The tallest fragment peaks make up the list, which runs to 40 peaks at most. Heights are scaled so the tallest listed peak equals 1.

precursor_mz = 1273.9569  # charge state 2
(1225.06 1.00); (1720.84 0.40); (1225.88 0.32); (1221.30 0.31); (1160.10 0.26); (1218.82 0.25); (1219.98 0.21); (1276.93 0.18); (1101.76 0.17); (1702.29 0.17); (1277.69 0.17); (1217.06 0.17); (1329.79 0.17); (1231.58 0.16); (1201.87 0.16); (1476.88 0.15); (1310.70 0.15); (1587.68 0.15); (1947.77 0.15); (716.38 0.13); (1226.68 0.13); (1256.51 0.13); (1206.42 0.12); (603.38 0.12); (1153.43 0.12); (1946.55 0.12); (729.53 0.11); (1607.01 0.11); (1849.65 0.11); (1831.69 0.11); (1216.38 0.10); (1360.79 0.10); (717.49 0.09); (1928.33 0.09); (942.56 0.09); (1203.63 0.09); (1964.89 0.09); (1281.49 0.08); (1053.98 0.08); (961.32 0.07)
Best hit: NDAS(ph)DDEDEEEEEDEDVINQK (very high, 99%)
Modifications: phosphorylation on S4
Calculated monoisotopic mass: 2545.8977 Da
Matched intensity: 49%
Bonds covered: 9 of 20
Precursor neutral mass: 2545.899 Da
Residues whose order the peaks leave open: D2-D5, D6-E7, D14-E15, V17-K21
Interpreted peaks: {"y6": 716.38, "y10": 1218.82, "y12": 1476.88, "y14": 1720.84, "y16": 1964.89, "y20^2": 1217.06, "b8": 942.56, "b13": 1587.68, "b15": 1831.69, "b16": 1946.55, "b7-98": 729.53, "b11-98": 1231.58, "b12-98": 1360.79, "y11-18 or b11": 1329.79, "parent-98^2": 1225.06, "y10 iso1": 1219.98}

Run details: Derived from Arabidopsis thaliana. Recorded on LTQ Orbitrap. Low-resolution MS/MS; allow 0.5 m/z on fragment masses.